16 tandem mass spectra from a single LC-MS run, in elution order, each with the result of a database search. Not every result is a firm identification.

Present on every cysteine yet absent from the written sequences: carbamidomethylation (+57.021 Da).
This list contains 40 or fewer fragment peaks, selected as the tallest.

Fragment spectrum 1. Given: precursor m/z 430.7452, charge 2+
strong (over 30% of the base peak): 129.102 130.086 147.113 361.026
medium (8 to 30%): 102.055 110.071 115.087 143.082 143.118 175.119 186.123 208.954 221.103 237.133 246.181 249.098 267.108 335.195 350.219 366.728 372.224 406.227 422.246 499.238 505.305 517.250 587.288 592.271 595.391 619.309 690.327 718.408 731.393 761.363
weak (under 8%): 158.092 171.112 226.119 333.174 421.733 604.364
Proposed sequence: AANVVASTK 99%
PTMs: none
Residues the ladder does not order: S7-T8
Fragment ions: 129.10 -> y1-H2O, 147.11 -> y1, 130.09 -> y1-NH3, 115.09 -> a2, 505.31 -> y5, 406.23 -> y4, 143.08 -> b2, 335.20 -> y3, 718.41 -> y7, 421.73 -> precursor-H2O++, 604.36 -> y6

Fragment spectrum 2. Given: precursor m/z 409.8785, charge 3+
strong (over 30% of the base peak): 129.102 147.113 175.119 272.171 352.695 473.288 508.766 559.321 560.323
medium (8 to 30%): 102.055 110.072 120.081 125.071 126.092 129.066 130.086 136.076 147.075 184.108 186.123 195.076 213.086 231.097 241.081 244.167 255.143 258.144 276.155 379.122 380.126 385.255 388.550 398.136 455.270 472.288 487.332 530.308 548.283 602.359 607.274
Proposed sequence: NPPGKESLEEK 90%
PTMs: none
Residues the ladder does not order: N1-P2, P3-E9
Fragment ions: 129.10 -> y1-H2O, 508.77 -> y9++, 147.11 -> y1, 102.06 -> immonium E, 195.08 -> b2-NH3, 130.09 -> y1-NH3, 548.28 -> y10-H2O++, 184.11 -> a2, 276.16 -> y2, 258.14 -> y2-H2O

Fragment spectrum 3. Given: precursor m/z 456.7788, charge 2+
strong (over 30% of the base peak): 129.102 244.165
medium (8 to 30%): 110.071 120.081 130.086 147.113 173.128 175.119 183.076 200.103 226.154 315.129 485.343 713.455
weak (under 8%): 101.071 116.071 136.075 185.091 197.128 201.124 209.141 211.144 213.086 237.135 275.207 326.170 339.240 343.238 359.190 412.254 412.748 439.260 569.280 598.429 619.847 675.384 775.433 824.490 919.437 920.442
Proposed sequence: AQDLPLKK 99%
PTMs: none
Residues the ladder does not order: A1-Q2, P5-L6
Fragment ions: 129.10 -> y1-H2O, 147.11 -> y1, 713.46 -> y6, 485.34 -> y4, 200.10 -> b2, 130.09 -> y1-NH3, 315.13 -> b3, 183.08 -> b2-NH3, 339.24 -> int. PLK, 412.75 -> y7-NH3++, 275.21 -> y2, 598.43 -> y5, 412.25 -> y7-H2O++, 824.49 -> y7-NH3, 101.07 -> immonium Q, 326.17 -> int. DLP

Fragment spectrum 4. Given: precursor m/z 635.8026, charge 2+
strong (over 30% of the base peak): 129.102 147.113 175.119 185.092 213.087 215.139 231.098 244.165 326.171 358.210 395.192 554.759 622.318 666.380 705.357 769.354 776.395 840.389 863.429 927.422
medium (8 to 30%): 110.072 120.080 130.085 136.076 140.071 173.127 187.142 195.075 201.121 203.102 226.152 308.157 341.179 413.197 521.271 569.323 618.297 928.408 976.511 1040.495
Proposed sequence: ETLSAM(ox)TYNPK 99%
PTMs: oxidation on M6
Residues the ladder does not order: E1-T2
Fragment ions: 927.42 -> y8, 213.09 -> b2-H2O, 244.17 -> y2, 129.10 -> y1-H2O, 863.43 -> y8-CH4SO, 840.39 -> y7, 622.32 -> y5, 769.35 -> y6, 776.40 -> y7-CH4SO, 215.14 -> int. TL, 147.11 -> y1, 326.17 -> b3-H2O, 358.21 -> y3, 231.10 -> b2, 705.36 -> y6-CH4SO, 203.10 -> a2, 521.27 -> y4, 136.08 -> immonium Y, 976.51 -> y9-CH4SO, 173.13 -> int. LS-CO, 201.12 -> int. LS, 341.18 -> y3-NH3, 226.15 -> y2-H2O, 130.09 -> y1-NH3, 187.14 -> int. TL-CO

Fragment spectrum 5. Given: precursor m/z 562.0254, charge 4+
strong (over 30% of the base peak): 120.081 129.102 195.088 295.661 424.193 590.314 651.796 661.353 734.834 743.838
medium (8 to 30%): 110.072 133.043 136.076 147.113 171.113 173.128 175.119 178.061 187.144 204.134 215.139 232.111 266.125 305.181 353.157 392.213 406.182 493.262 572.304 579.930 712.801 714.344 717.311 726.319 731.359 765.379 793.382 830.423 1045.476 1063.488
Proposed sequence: EISTDGLGGGDCLKKPGGAGEAR 60%; alternatively none of these 40%
Fragment ions: 215.14 -> a2, 765.38 -> y16++, 175.12 -> y1, 133.04 -> immonium C(cam), 714.34 -> y8

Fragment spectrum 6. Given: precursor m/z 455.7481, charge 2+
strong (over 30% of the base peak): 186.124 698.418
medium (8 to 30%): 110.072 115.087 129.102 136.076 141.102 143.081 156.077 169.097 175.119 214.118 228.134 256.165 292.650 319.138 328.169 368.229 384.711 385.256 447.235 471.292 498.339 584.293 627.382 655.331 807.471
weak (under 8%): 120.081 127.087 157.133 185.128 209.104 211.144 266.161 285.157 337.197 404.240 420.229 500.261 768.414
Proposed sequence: KGQGFAFR 85%; alternatively none of these 15%
PTMs: none
Residues the ladder does not order: K1-G2, Q3-F7
Fragment ions: 186.12 -> b2, 169.10 -> b2-NH3, 175.12 -> y1, 447.24 -> precursor-NH3++, 120.08 -> immonium F, 500.26 -> b5-H2O
Likely interfering peptide: NVAELPLR (2+, m/z 456.27): 214.12 -> b2, 285.16 -> b3, 385.26 -> y3, 498.34 -> y4, 627.38 -> y5, 698.42 -> y6

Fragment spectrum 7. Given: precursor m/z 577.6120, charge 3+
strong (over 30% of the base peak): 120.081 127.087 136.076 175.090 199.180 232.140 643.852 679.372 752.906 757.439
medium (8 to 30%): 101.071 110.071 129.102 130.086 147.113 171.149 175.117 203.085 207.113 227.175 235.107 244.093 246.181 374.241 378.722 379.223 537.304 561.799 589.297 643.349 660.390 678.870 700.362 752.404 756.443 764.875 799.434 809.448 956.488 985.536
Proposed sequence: AMNEYHSVVYYQVK 99%
PTMs: none
Residues the ladder does not order: A1-M2, N3-Y5, S7-V8
Fragment ions: 136.08 -> immonium Y, 175.09 -> a2, 110.07 -> immonium H, 129.10 -> y1-H2O, 147.11 -> y1, 700.36 -> y5, 985.54 -> y8, 246.18 -> y2, 537.30 -> y4, 561.80 -> y9++, 130.09 -> y1-NH3, 799.43 -> y6, 764.88 -> y12++, 203.09 -> b2, 374.24 -> y3, 101.07 -> immonium Q

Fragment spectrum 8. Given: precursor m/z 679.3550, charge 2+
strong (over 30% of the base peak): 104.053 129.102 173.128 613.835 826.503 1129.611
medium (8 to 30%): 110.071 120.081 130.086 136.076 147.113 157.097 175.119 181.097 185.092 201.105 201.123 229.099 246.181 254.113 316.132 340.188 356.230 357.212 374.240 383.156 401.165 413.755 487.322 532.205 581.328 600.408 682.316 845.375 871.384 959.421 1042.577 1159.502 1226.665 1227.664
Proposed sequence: MPSSEPELIQVK 99%
PTMs: none
Residues the ladder does not order: S4-E5, P6-E7
Fragment ions: 826.50 -> y7, 104.05 -> immonium M, 1129.61 -> y10, 613.84 -> y11++, 129.10 -> y1-H2O, 147.11 -> y1, 401.17 -> int. PSSE, 185.09 -> int. PS, 374.24 -> y3, 1042.58 -> y9, 316.13 -> b3, 201.11 -> a2, 246.18 -> y2, 157.10 -> int. PS-CO, 229.10 -> b2, 340.19 -> int. PEL, 487.32 -> y4, 532.21 -> b5, 130.09 -> y1-NH3, 581.33 -> int. PELIQ, 1227.66 -> y11 isotope, 356.23 -> y3-H2O, 1226.67 -> y11, 357.21 -> y3-NH3, 413.76 -> y7++, 600.41 -> y5, 871.38 -> b8
Likely interfering peptide: SLAENYFDSTGR (2+, m/z 680.31): 175.12 -> y1, 201.12 -> b2, 682.32 -> y6, 845.38 -> y7, 959.42 -> y8, 1159.50 -> y10

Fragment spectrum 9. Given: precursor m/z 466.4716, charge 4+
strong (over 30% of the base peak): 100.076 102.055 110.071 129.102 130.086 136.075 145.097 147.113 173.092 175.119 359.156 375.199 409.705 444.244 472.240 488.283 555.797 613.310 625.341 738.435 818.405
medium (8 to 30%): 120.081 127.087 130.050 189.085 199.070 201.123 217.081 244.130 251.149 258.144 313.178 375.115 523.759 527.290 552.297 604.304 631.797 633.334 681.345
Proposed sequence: KDDLEDTDIHEYLEK 99%
PTMs: none
Residues the ladder does not order: K1-D2, D6-T7, D8-I9, Y12-E14
Fragment ions: 102.06 -> immonium E, 110.07 -> immonium H, 129.10 -> y1-H2O, 359.16 -> b3, 472.24 -> b4, 147.11 -> y1, 136.08 -> immonium Y, 409.71 -> y6++, 818.41 -> y6, 130.09 -> y1-NH3, 444.24 -> a4, 244.13 -> b2, 681.35 -> y5, 631.80 -> y10++, 552.30 -> y4, 258.14 -> y2-H2O, 523.76 -> y8++

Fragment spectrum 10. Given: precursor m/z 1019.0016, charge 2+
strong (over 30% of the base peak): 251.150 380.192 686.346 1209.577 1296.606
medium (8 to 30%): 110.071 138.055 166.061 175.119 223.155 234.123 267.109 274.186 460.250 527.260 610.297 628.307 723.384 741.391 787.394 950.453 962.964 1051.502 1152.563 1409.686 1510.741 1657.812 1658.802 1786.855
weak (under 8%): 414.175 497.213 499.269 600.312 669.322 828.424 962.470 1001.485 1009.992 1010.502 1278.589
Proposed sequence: LHEFTISGTTYTPEGEVR 99%
PTMs: none
Residues the ladder does not order: L1-H2, P13-E14, G15-E16
Fragment ions: 251.15 -> b2, 380.19 -> b3, 1296.61 -> y12, 1209.58 -> y11, 686.35 -> y6, 1510.74 -> y14, 1409.69 -> y13, 1658.80 -> y15 isotope, 1786.86 -> y16, 610.30 -> b5-H2O, 110.07 -> immonium H, 628.31 -> b5, 1657.81 -> y15, 460.25 -> y4, 723.38 -> b6-H2O, 223.16 -> a2, 527.26 -> b4, 274.19 -> y2, 1051.50 -> y9, 787.39 -> y7, 741.39 -> b6, 175.12 -> y1, 267.11 -> int. HE, 950.45 -> y8, 1152.56 -> y10, 1010.50 -> precursor-H2O++ isotope, 499.27 -> a4, 414.18 -> int. HEF, 828.42 -> b7, 600.31 -> a5, 669.32 -> y6-NH3, 1278.59 -> y12-H2O, 1009.99 -> precursor-H2O++

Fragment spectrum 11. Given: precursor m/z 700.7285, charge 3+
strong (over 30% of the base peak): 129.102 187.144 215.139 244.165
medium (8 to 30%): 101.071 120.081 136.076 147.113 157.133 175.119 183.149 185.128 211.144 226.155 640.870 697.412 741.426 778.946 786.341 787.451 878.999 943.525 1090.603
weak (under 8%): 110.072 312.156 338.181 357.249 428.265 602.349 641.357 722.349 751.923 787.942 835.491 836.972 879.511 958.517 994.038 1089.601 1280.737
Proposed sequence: TLESLYLGSNHISSIKLPK 99%
PTMs: none
Residues the ladder does not order: T1-L2, G8-K16
Fragment ions: 187.14 -> a2, 244.17 -> y2, 215.14 -> b2, 129.10 -> y1-H2O, 136.08 -> immonium Y, 943.53 -> y17++, 183.15 -> int. LP-CO, 778.95 -> y14++, 211.14 -> int. LP, 147.11 -> y1, 640.87 -> y12++, 879.00 -> y16++, 226.16 -> y2-H2O, 697.41 -> y13++, 110.07 -> immonium H, 338.18 -> int. HIS, 1280.74 -> y12, 357.25 -> y3, 835.49 -> y15++

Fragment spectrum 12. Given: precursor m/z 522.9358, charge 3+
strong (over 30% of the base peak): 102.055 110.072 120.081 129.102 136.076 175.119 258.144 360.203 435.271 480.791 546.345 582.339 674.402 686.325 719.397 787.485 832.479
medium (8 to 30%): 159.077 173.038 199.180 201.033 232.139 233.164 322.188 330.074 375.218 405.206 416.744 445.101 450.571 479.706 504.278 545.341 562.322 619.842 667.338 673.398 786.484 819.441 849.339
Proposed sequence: RWDLDLTYVTER 90%
PTMs: none
Residues the ladder does not order: R1-D5, L6-T7, T10-E11
Fragment ions: 136.08 -> immonium Y, 686.33 -> b5, 102.06 -> immonium E, 175.12 -> y1, 504.28 -> y4, 667.34 -> y5, 405.21 -> y3

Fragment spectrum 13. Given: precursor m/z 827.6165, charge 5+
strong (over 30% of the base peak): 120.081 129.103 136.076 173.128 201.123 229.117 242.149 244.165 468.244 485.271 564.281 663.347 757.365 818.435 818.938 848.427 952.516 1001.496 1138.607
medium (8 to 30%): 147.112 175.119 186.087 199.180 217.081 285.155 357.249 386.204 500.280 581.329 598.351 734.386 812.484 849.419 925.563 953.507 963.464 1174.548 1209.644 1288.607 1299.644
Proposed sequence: SLANVILGGYGTTSTAGGKPMEISGTHTEINLDNAVEM(ox)IR 90%
PTMs: oxidation on M38
Residues the ladder does not order: S1-L2, A3-N4, L7-L32, E37-I39
Fragment ions: 564.28 -> y4, 201.12 -> b2, 663.35 -> y5, 173.13 -> a2, 136.08 -> immonium Y, 244.17 -> a3, 848.43 -> y7, 468.24 -> b5-NH3, 229.12 -> int. LD, 485.27 -> b5, 175.12 -> y1, 186.09 -> int. AN, 963.46 -> y8, 386.20 -> b4, 598.35 -> b6, 500.28 -> y4-CH4SO, 734.39 -> y6, 285.16 -> int. ANV, 581.33 -> b6-NH3

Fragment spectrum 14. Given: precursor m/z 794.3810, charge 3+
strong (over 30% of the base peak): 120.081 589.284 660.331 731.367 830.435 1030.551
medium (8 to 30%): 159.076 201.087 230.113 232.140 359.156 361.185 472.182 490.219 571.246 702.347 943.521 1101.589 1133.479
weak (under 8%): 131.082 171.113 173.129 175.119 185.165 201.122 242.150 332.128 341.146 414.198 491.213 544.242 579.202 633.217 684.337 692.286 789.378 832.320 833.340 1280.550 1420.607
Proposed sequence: SAAEMVLSDDNFASIVAAVEEGR 99%
PTMs: none
Residues the ladder does not order: S1-A2, M5-L7, D9-N11, A18-E20
Fragment ions: 731.37 -> y7, 830.44 -> y8, 660.33 -> y6, 120.08 -> immonium F, 1030.55 -> y10, 1101.59 -> y11, 232.14 -> y2, 361.19 -> y3, 359.16 -> b4, 943.52 -> y9, 159.08 -> b2, 230.11 -> b3, 472.18 -> b5-H2O, 702.35 -> b7, 201.09 -> int. AE, 1133.48 -> b11, 341.15 -> b4-H2O, 201.12 -> int. LS, 332.13 -> int. AEM, 175.12 -> y1, 173.13 -> int. LS-CO, 1420.61 -> b14-H2O, 171.11 -> int. VA, 1280.55 -> b12, 131.08 -> a2, 684.34 -> b7-H2O, 242.15 -> int. VAA, 789.38 -> b8

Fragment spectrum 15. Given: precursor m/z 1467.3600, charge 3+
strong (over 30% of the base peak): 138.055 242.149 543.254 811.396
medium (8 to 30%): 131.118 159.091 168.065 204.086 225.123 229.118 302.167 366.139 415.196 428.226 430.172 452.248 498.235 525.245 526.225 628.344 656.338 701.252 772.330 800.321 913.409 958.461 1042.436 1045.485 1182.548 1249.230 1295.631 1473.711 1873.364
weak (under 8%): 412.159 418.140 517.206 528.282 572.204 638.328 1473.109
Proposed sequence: LQWDIPGECQEVIETSLSSASFLANDVDLHSFPFDTFGK 90%
PTMs: only the fixed ones
Residues the ladder does not order: L1-Q2, P6-D28, P33-D35, T36-K39
Fragment ions: 242.15 -> b2, 543.25 -> b4, 811.40 -> y7, 302.17 -> int. TSL, 415.20 -> int. WDI, 656.34 -> b5, 1295.63 -> y11, 701.25 -> int. PGECQE, 225.12 -> b2-NH3, 452.25 -> y4, 430.17 -> int. QWD, 628.34 -> a5, 958.46 -> y8, 1045.49 -> y9, 1182.55 -> y10, 525.25 -> b4-H2O, 229.12 -> int. DI, 526.23 -> b4-NH3, 159.09 -> immonium W, 428.23 -> b3, 517.21 -> int. CQEV, 638.33 -> b5-H2O

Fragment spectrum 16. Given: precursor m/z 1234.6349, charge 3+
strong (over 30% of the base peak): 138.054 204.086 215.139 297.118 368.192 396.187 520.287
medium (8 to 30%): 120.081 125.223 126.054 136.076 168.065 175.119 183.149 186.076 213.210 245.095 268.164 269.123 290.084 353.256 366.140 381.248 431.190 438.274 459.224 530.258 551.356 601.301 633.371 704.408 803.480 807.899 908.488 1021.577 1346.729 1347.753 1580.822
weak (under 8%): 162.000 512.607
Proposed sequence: (pyro)-QGGAVPIGIGIGNADISEM(ox)QTISFIPDFAVAIPTFR 90%
PTMs: cyclisation to pyroglutamate on the N-terminus and oxidation on M19
Residues the ladder does not order: Q1-A4, P6-I22, S23-F24, I25-D27, F28-A29, P33-F35
Fragment ions: 520.29 -> y4, 297.12 -> b4, 396.19 -> b5, 368.19 -> a5, 381.25 -> int. AVPI, 1021.58 -> y9, 1346.73 -> y12, 269.12 -> a4, 1580.82 -> y14, 704.41 -> y6, 268.16 -> int. AVP, 551.36 -> int. PIGIGI, 633.37 -> y5, 120.08 -> immonium F, 175.12 -> y1, 438.27 -> int. PIGIG, 601.30 -> int. PDFAVA, 431.19 -> int. PDFA, 803.48 -> y7, 530.26 -> int. PDFAV

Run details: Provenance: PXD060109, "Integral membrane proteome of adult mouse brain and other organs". Source organism: Mus musculus. Experimental condition: genotype: wild type; material: spleen; extract: integral membrane fraction (carbonate-extracted); time: adult. Cleaved with trypsin.